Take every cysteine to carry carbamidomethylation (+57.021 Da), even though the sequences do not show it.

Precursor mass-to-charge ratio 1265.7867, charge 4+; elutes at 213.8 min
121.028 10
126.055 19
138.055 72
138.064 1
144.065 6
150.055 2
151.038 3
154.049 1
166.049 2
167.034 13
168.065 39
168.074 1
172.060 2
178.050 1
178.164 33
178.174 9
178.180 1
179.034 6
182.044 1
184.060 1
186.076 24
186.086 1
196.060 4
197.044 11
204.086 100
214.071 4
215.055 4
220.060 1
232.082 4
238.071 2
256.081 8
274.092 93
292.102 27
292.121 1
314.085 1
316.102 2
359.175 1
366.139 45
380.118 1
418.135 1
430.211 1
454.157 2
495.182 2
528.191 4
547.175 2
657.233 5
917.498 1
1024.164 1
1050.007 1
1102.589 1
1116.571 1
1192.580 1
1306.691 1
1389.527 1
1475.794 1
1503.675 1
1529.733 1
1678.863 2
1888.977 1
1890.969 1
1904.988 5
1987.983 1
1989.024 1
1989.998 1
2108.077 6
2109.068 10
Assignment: LMNAPLYLAEWQNITK plus an N-glycan near 3155 Da; its composition is open (0.90)
Precursor neutral mass: 5059.118 Da
What each peak is: 138.06 -> HexNAc fragment oxonium, 144.07 -> HexNAc fragment oxonium, 168.07 -> HexNAc-2H2O oxonium, 186.08 -> HexNAc-H2O oxonium, 186.09 -> int(NA), 204.09 -> HexNAc oxonium, 274.09 -> NeuAc-H2O oxonium, 292.10 -> NeuAc oxonium, 359.18 -> b3, 366.14 -> HexHexNAc oxonium, 430.21 -> b4, 528.19 -> Hex2HexNAc oxonium, 657.23 -> HexHexNAcNeuAc oxonium, 1102.59 -> y9, 1116.57 -> b10, 1475.79 -> y12, 1904.99 -> Y0, 2108.08 -> Y1, 2109.07 -> Y1 M+1

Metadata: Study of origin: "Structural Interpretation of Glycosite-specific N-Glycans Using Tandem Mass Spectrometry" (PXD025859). Proteins reduced (DTT), alkylated (iodoacetamide), trypsin digested twice, desalted on C18/HLB; intact glycopeptides enriched by Oasis MAX and/or ZIC-HILIC in different orders; some treated with exoglycosidases; LC-MS/MS on Orbitrap Fusion Lumos with stepped collision energy. Conditions of this sample: organism: Mus musculus; material: brain; treatment: untreated; extract: C18 desalting, MAX then HILIC glycopeptide enrichment. The protein sample was treated with trypsin for digestion. These are HCD spectra acquired on Orbitrap Fusion Lumos.